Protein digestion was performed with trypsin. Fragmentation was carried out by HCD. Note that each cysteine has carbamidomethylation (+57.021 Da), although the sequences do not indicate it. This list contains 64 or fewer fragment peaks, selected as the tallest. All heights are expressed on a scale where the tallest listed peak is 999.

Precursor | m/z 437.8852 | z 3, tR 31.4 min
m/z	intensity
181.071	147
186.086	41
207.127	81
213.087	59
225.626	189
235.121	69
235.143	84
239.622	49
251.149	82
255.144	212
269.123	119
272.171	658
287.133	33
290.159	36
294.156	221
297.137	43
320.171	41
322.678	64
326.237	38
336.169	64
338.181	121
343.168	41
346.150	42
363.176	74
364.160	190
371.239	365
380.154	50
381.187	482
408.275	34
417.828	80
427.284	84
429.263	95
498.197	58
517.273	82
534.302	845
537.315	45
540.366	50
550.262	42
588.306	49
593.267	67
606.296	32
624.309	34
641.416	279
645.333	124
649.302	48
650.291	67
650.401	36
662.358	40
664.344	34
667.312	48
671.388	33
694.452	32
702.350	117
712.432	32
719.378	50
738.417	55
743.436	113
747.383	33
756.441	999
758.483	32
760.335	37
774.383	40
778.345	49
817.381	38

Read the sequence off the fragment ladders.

Given a precursor m/z of 437.8852 and a charge of 3+, the neutral mass equals 1310.634 Da.

y-ion series, C-terminus onward, starting at 19.018 (water plus a proton):
y2 272.171: +253.153 = a gap that fits P + R (order open)
y3 371.239: +99.068 = V
y4 534.302: +163.063 = Y
y5 662.358: +128.056 = Q
y6 719.378: +57.020 = G
Last y ion to whole peptide (MH+): 592.26 = unidentified residues

The b series is read from the N-terminus and starts from a proton (1.007):
b1 181.071: +180.064 = H with the terminal +43.01
b2 294.156: +113.085 = L/I
b3 381.187: +87.031 = S
b5 593.267: +212.080 = a gap that fits D + P (order open)
b6 650.291: +57.024 = G
b7 778.345: +128.054 = Q

These steps get as far as (+43.01)-HLS[gap 212.080]GQYV[gap 253.153], leaving the gaps open. Read L as L or I.

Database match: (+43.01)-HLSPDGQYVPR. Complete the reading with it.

PD accounts for the 212.080 gap (calc. 212.080).
PR accounts for the 253.153 gap (calc. 253.154).
Whole peptide: calculated 1310.637 Da, measured 1310.634.

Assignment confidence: very strong
Peak labels: y4 = 534.302 | y2 = 272.171 | b3 = 381.187 | y3 = 371.239 | b2 = 294.156 | y2-NH3 = 255.144 | b1 = 181.071 | y5-NH3 = 645.333 | y6-NH3 = 702.350 | y4-NH3 = 517.273 | b3-H2O = 363.176 | b6 = 650.291 | b5 = 593.267 | int(PD) = 213.087 | y6 = 719.378 | b4++ = 239.622 | b7 = 778.345 | b5++ = 297.137 | int(GQ) = 186.086 | y5 = 662.358 | y7-NH3 = 817.381 | b7-H2O = 760.335